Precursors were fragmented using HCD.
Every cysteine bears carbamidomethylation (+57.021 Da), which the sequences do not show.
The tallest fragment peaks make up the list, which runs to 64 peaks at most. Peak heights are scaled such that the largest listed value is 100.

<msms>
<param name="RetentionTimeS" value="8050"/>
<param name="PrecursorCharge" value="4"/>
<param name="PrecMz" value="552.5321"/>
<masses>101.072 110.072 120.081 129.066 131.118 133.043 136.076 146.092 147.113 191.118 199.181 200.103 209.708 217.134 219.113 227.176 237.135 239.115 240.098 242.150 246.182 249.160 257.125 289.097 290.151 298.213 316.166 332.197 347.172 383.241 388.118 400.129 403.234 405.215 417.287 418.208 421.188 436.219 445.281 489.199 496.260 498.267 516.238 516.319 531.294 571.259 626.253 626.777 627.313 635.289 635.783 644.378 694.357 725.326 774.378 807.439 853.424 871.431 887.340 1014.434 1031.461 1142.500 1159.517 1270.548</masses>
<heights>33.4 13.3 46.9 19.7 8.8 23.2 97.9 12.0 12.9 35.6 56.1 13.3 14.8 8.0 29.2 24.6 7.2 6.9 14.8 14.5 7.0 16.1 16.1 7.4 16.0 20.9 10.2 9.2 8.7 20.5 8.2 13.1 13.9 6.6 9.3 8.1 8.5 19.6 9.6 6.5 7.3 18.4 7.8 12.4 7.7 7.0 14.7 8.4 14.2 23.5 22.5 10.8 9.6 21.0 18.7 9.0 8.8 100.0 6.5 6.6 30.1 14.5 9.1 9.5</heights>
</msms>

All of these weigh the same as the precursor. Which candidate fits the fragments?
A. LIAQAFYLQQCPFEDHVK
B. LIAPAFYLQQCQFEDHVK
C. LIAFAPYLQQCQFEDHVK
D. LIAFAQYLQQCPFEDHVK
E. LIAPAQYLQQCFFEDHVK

Selected: D, LIAFAQYLQQCPFEDHVK. Matches among the b and y ions: 15 for A, 8 for B, 10 for C, 17 for D and 8 for E.

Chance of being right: 99%
Peak annotations: [(101.072, "immonium Q"), (110.072, "immonium H"), (120.081, "immonium F"), (133.043, "immonium C(cam)"), (136.076, "immonium Y"), (147.113, "y1"), (191.118, "int AF-CO"), (199.181, "a2"), (200.103, "int AQ"), (219.113, "int AF"), (227.176, "b2"), (237.135, "int HV"), (242.150, "int LQ"), (246.182, "y2"), (257.125, "int QQ"), (289.097, "int QC"), (290.151, "int AFA"), (298.213, "b3"), (332.197, "int IAF"), (347.172, "int FAQ"), (383.241, "y3"), (403.234, "int IAFA"), (405.215, "int QYL"), (417.287, "a4"), (418.208, "int AFAQ"), (436.219, "y7^2+"), (445.281, "b4"), (489.199, "int PFED"), (498.267, "y4"), (516.238, "y8^2+"), (516.319, "b5"), (571.259, "y9-H2O^2+"), (626.253, "int PFEDH"), (627.313, "y5"), (635.289, "y10-H2O^2+"), (635.783, "y10-NH3^2+"), (644.378, "b6"), (725.326, "int PFEDHV"), (774.378, "y6"), (807.439, "b7"), (853.424, "y7-H2O"), (871.431, "y7"), (1014.434, "y8-NH3"), (1031.461, "y8"), (1142.500, "y9-NH3"), (1159.517, "y9"), (1270.548, "y10-NH3")]